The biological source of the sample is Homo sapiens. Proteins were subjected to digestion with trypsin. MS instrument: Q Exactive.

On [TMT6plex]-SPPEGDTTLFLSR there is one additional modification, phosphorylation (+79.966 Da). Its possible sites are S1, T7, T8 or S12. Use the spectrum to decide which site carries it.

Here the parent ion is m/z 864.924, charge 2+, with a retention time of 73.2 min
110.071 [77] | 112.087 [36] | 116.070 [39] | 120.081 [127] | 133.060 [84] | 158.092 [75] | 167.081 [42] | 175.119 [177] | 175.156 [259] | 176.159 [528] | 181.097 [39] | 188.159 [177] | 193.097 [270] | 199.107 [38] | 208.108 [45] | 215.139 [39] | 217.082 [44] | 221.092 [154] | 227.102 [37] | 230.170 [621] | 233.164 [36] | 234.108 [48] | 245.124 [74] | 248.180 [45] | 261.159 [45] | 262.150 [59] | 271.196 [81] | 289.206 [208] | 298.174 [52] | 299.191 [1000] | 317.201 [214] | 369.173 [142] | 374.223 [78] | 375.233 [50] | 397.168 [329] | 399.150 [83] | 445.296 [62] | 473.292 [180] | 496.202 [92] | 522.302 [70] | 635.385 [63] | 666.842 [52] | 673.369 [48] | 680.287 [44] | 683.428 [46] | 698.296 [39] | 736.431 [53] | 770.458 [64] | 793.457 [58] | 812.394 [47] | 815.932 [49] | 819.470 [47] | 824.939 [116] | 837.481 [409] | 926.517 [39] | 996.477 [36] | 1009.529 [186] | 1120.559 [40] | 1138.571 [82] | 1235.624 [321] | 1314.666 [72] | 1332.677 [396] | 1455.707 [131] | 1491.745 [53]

It is on S1, making the peptide [TMT6plex]-S[Phospho]PPEGDTTLFLSR. Checked against b1 at 397.168, y7 at 837.481 and y12 at 1332.677: S1 fits, no fit for T7. The signal assigned to b1 at 397.168, y7 at 837.481 and y12 at 1332.677 is compatible with S1 and not with T8. b1 at 397.168, y7 at 837.481 and y12 at 1332.677 can be explained by S1 but not by S12.

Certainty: 99%
Fragment ions: intact tag 230.17; y7 837.48; y12 1332.68; b1 397.17; y11 1235.62; y9 1009.53; y1 175.12; a1 369.17; imm F 120.08; PPEGD internal 496.20; PEGD internal 399.15; y10 1138.57; y1-NH3 158.09; y2-NH3 245.12; y12-H2O 1314.67; y4 522.30; y5 635.39; y2 262.15; y6 736.43; y12^2 666.84; y3 375.23; precursor-H3PO4^2 815.93; y7-H2O 819.47; y10-H2O 1120.56; imm R-NH3 112.09; b8-H3PO4 996.48